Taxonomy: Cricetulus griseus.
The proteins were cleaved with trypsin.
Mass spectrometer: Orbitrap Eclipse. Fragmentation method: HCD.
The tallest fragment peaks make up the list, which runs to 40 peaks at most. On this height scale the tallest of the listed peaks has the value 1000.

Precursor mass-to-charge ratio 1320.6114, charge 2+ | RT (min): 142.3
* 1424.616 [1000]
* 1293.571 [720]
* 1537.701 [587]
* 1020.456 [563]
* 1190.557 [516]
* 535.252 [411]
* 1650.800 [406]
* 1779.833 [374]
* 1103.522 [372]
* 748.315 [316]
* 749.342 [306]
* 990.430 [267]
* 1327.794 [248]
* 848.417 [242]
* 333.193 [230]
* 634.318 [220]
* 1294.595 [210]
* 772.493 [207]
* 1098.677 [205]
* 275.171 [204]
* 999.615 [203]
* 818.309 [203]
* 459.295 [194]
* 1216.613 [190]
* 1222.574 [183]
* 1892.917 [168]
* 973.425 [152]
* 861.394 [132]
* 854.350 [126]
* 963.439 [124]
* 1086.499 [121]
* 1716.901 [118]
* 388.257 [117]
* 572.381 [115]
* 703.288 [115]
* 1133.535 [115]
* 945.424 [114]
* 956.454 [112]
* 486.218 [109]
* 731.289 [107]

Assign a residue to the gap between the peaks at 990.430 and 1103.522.
Gap of 113.092 observed, consistent with residue mass 113.084 for leucine or isoleucine (L/I).

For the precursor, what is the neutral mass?
That works out to 2639.208 Da: (m/z − 1.00728) × 2.

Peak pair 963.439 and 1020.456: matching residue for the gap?
Subtraction gives 57.017, which matches the residue mass of glycine (G) (57.021).

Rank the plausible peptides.
IFDENELELLMCGLGDVDVSDWK (99%)

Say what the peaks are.
333.193 [y2], 486.218 [int ENEL], 535.252 [y4], 634.318 [y5], 731.289 [b6-NH3], 748.315 [b6], 749.342 [y6], 848.417 [y7], 861.394 [b7], 945.424 [y8-H2O], 963.439 [y8], 973.425 [b8-NH3], 990.430 [b8], 1020.456 [y9], 1086.499 [b9-NH3], 1103.522 [b9], 1133.535 [y10], 1190.557 [y11], 1216.613 [b10], 1293.571 [y12], 1424.616 [y13], 1537.701 [y14], 1650.800 [y15], 1779.833 [y16], 1892.917 [y17]